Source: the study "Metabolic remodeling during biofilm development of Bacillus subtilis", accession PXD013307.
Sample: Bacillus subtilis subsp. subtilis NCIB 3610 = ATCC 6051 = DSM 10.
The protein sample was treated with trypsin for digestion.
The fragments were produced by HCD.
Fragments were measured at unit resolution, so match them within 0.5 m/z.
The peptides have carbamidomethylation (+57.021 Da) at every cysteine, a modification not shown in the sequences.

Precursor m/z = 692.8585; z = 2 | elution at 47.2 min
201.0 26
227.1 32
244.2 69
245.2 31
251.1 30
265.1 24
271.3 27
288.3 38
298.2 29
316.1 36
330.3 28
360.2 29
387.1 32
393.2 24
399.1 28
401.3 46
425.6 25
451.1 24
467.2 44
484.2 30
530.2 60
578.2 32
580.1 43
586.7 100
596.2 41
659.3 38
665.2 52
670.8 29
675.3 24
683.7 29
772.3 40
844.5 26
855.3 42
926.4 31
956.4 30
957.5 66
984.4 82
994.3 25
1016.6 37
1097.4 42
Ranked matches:
1. [Gln->pyro-Glu]-QTRDELEELLR - 0.99
Elemental formula: C58H97N17O22
Theoretical neutral mass: 1383.6994 Da
Precursor mass error: +2.2 ppm
Cleavages seen: 8 of 10
Precursor neutral mass: 1383.702 Da
What each peak is: 288.3 -> y2, 330.3 -> y5++, 401.3 -> y3, 451.1 -> y7++, 467.2 -> b4-NH3, 484.2 -> b4, 530.2 -> y4, 586.7 -> y9++, 659.3 -> y5, 683.7 -> p-H2O++, 772.3 -> y6, 855.3 -> b7, 956.4 -> a8, 984.4 -> b8, 1016.6 -> y8, 1097.4 -> b9